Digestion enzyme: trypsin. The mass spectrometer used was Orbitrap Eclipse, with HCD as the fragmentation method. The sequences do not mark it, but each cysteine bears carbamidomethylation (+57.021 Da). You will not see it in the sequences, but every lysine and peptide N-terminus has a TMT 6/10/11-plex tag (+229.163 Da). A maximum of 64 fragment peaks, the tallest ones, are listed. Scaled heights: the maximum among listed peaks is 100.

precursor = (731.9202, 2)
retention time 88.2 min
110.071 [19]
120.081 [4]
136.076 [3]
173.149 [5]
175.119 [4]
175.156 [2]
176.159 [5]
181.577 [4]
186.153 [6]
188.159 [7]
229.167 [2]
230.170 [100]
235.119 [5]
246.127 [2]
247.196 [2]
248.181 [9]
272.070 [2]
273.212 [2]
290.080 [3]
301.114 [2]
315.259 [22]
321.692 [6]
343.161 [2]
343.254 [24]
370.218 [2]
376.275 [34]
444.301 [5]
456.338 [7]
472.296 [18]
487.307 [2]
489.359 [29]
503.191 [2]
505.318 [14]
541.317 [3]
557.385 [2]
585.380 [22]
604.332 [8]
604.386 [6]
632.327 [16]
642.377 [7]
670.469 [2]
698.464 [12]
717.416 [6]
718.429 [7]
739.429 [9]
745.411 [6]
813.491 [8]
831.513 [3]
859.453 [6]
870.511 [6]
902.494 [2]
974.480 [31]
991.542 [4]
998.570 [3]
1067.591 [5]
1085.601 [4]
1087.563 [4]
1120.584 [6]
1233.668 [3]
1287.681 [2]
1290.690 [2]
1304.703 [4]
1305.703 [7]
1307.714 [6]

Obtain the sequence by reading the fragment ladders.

At charge 2+, a precursor m/z of 731.9202 gives a neutral mass of 1461.826 Da.

y ladder, starting at 19.018 for water plus a proton, read from the C-terminus:
y1 376.275: +357.257 = K(+229.16)
y2 489.359: +113.084 = L/I
y3 604.386: +115.027 = D
y4 718.429: +114.043 = N
y5 831.513: +113.084 = L/I
y6 991.542: +160.029 = C(+57.02)
y7 1120.584: +129.042 = E
Gap between the last y ion and the whole peptide (MH+): 342.25 = L/I with the terminal +229.16

The b-ion series, read from the N-terminus, with a start of 1.007 (one proton):
b1 343.254: +342.247 = L/I with the terminal +229.16
b2 472.296: +129.042 = E
b3 632.327: +160.031 = C(+57.02)
b4 745.411: +113.084 = L/I
b5 859.453: +114.042 = N
b6 974.480: +115.027 = D
b7 1087.563: +113.083 = L/I
MH+ less water exceeds the last b ion by 357.26, corresponding to K(+229.16)

Matched peptide: IECLNDIK. Calculated mass: 1461.827 Da. Caveat: nothing in these steps tells L from I.

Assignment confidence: confident, 99%
Ions assigned:
whole tag 230.170
internal EC-H2O 272.070
internal EC 290.080
a(1) 315.259
internal LND 343.161
b(1) 343.254
y(1) 376.275
a(2) 444.301
b(2) 472.296
y(2) 489.359
internal CLND 503.191
a(3) 604.332
y(3) 604.386
b(3) 632.327
a(4) 717.416
y(4) 718.429
b(4) 745.411
y(5) 831.513
b(5) 859.453
b(6) 974.480
y(6) 991.542
b(7) 1087.563
y(7) 1120.584